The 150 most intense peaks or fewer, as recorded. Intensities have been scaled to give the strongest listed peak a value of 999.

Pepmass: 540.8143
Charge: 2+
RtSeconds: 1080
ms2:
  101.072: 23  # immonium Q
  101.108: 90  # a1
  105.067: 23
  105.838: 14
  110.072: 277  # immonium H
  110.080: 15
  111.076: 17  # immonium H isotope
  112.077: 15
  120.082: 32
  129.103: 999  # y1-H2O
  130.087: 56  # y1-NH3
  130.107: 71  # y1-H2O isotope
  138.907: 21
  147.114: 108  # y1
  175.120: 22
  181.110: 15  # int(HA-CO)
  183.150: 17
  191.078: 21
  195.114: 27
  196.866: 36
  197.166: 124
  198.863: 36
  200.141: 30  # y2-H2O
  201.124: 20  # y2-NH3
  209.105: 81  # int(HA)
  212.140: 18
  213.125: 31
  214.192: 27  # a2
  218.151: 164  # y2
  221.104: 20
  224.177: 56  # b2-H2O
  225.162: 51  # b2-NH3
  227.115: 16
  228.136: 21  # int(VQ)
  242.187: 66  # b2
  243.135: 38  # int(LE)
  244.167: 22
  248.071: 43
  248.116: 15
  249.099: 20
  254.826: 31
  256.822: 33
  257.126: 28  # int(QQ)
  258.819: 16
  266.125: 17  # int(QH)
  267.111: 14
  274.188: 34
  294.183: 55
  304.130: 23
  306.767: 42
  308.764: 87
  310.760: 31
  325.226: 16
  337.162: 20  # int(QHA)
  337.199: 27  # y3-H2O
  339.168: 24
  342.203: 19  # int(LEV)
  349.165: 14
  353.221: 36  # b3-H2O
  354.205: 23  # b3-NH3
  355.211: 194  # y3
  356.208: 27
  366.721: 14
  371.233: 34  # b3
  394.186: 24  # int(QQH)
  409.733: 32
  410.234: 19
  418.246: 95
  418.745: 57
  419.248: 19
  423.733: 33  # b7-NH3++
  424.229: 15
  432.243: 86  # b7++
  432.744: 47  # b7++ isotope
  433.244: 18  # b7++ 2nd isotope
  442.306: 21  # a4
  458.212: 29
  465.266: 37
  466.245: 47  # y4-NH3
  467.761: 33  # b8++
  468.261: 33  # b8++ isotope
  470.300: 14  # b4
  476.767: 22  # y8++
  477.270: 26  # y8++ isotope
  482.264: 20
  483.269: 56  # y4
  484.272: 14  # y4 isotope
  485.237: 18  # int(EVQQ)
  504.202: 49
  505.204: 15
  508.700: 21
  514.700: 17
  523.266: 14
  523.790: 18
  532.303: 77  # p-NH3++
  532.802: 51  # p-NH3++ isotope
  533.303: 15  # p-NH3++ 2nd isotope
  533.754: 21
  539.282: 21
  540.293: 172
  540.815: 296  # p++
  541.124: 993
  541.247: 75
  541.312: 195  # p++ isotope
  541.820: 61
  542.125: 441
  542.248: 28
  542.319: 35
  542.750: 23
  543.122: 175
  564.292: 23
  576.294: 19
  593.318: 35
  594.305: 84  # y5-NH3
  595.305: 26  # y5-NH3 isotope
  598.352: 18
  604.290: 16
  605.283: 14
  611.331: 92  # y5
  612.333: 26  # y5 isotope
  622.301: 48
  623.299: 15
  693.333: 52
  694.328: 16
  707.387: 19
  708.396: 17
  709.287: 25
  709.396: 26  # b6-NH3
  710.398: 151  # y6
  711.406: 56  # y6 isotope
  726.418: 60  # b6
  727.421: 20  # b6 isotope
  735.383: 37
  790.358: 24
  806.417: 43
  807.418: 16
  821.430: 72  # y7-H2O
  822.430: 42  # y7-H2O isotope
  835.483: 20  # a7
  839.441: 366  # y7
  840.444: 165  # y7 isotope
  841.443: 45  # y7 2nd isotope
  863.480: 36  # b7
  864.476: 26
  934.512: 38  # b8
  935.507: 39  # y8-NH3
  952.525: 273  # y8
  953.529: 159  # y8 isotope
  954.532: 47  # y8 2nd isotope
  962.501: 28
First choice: KLEVQQHAK
Posterior probability: 0.99
Calculated mass: 1079.6087 Da
Cleavages seen: 8 of 8
Source protein: Large ribosomal subunit protein eL43 (RPL43A, A0A1D8PP14)
Location: 28-36
Organism: Candida albicans
Precursor neutral mass: 1079.614 Da
Order not shown by the fragments: none

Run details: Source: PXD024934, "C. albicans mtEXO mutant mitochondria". Derived from Candida albicans. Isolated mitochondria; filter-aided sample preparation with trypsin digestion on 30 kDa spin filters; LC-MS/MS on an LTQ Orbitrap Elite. Experimental condition: material: isolated mitochondria; extract: FASP trypsin digest. enzyme=trypsin. Instrument: LTQ Orbitrap Elite, HCD.